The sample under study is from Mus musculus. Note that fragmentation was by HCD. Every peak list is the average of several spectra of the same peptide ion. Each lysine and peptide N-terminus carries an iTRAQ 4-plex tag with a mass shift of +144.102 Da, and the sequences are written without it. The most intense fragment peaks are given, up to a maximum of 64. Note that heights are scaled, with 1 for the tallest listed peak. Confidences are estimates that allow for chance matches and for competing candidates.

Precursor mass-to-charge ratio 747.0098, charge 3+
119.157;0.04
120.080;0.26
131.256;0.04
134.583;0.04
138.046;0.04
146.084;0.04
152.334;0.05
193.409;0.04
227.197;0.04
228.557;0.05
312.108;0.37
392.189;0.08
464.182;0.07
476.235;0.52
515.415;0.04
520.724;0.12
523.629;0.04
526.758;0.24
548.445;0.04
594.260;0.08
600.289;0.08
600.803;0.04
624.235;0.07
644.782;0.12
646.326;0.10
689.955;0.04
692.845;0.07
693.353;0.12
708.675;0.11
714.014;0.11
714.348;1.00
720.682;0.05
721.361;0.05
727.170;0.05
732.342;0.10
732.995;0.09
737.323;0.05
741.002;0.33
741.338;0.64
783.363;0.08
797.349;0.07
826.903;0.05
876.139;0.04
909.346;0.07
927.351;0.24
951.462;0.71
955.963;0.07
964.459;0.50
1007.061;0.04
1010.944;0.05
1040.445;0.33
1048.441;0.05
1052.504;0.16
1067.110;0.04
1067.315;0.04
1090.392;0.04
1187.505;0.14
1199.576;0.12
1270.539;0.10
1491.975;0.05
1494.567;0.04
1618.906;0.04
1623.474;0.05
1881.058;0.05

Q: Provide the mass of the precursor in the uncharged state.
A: Computed: 2238.008 Da. Method: (m/z − 1.00728) × 3.

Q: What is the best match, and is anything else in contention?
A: S[+79.9663]PTNSSEIFTPAHEENVR
How sure: almost certain

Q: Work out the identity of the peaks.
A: 646.326: y5 | 783.363: y6 | 392.189: y6++ | 951.462: y8 | 476.235: y8++ | 1052.504: y9 | 526.758: y9++ | 1199.576: y10 | 600.289: y10++ | 721.361: y12++ | 964.459: y17++ | 312.108: b1 | 624.235: b4 | 927.351: b7 | 1040.445: b8 | 1187.505: b9 | 797.349: b13++ | 955.963: y17-NH3++ | 909.346: b7-H2O | 1270.539: b10-H2O | 714.348: precursor-H3PO4+++ | 741.002: precursor-H2O+++ | 741.338: precursor-NH3+++ | 120.080: F immonium